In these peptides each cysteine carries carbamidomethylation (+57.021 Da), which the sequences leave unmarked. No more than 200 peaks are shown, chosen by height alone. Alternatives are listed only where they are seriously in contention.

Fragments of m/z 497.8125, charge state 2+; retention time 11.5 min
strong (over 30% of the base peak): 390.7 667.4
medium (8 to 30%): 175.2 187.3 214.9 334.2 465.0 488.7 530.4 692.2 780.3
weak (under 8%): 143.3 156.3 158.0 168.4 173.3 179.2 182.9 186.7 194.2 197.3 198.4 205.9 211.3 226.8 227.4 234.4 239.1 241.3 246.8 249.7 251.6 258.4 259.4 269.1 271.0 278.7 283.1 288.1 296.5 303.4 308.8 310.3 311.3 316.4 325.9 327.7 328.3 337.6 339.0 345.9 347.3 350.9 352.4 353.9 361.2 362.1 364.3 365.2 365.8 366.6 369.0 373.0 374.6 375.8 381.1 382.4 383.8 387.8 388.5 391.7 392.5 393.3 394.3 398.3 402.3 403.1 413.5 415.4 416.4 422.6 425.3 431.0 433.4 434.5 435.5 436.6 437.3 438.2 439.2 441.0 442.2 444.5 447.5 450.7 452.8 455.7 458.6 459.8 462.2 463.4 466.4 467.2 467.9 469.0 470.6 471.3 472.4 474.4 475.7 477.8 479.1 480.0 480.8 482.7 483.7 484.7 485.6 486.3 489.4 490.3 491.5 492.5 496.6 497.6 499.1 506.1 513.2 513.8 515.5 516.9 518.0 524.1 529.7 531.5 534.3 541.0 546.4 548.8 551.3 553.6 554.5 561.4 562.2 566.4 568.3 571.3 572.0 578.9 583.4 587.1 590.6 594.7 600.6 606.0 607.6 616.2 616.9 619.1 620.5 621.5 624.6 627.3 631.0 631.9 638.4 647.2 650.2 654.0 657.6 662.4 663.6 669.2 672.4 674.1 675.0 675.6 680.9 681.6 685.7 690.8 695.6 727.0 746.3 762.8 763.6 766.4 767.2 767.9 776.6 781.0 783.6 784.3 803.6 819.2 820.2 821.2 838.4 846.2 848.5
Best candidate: TIIHNIKR - 99%
Modifications: none; Elemental formula: C44H79N15O11; Calculated monoisotopic mass: 993.6083 Da; Error: +2.1 ppm; Share of listed intensity explained: 57%
Fragment ions:
175.2: y1+
214.9: b2+
334.2: y5++
390.7: y6++
465.0: b4+
488.7: precursor-H2O++
530.4: y4+
531.5: y4+ M+1
667.4: y5+
692.2: b6+
780.3: y6+
820.2: b7+
821.2: b7+ M+1

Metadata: Species: Trichococcus patagoniensis. Conditions of this sample: strain: DSM 18806T; material: cells; treatment: growth at 30 °C; extract: French press lysate, in-gel tryptic digest; fraction: gel slice b. The enzyme used for digestion was trypsin. Spectra from LTQ Orbitrap, fragmentation method CID. Fragment tolerance: 0.5 m/z.